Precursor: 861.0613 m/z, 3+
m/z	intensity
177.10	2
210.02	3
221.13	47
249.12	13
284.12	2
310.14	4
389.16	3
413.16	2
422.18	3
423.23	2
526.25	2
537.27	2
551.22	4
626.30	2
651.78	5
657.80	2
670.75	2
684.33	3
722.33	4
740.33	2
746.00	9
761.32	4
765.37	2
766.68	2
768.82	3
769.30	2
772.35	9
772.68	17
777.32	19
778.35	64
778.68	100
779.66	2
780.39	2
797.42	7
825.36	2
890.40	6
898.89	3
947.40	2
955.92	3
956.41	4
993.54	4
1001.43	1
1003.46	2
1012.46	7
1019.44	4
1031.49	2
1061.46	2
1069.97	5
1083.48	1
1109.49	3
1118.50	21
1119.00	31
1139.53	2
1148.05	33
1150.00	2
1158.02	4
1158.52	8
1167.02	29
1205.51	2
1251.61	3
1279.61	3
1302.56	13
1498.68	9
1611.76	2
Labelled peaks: no assignments
Likeliest peptide: unknown
Precursor neutral mass: 2580.162 Da

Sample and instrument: The study's record names Homo sapiens and Mus musculus. The enzyme used for digestion was trypsin. MS used: Q Exactive.